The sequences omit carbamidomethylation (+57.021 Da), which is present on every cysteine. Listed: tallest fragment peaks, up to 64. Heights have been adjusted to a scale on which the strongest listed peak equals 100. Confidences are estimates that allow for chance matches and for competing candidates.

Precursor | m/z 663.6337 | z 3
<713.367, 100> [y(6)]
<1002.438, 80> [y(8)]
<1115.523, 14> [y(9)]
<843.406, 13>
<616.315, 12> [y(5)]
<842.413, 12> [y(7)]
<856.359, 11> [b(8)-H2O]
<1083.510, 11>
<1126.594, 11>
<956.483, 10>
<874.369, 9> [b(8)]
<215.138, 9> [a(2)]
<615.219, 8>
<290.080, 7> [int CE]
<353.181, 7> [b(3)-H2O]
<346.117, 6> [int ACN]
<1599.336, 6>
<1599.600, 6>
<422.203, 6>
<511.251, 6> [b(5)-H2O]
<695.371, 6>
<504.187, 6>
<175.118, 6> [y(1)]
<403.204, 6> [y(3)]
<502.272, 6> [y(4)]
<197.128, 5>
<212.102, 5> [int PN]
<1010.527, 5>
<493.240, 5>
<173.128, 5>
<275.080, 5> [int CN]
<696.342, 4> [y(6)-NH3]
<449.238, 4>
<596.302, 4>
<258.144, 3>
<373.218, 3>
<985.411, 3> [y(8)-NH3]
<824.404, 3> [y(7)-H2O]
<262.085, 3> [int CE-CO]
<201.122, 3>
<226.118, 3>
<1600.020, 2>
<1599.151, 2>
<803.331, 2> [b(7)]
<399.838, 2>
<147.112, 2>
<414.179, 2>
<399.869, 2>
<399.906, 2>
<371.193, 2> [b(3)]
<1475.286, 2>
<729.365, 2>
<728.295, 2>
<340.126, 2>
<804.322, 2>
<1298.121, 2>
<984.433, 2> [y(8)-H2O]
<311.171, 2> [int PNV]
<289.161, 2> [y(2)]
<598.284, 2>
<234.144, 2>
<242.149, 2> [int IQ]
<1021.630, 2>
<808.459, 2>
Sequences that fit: {"EIQSACNAICEPNVNNR": "near certain, 99%"}
Chemical formula: C78H129N27O30S2 | Theoretical neutral mass: 1987.8840 Da | Explained intensity: 68%
Likely interfering peptide: DKDCLVSGFASK, 2+, precursor 663.82. Ions: 147.112 = y(1), 234.144 = y(2), 596.302 = y(6), 695.371 = y(7), 808.459 = y(8), 1083.510 = y(10)

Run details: Sample origin: Schistosoma mansoni. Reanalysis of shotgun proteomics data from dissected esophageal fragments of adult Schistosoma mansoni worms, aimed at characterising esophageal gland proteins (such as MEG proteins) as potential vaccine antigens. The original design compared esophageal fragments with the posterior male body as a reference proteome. Sample conditions: material: esophageal fragment of adult worm; time: adult, 45 days after mouse infection. Proteins were proteolysed with trypsin. Analysis was carried out on Q Exactive HF.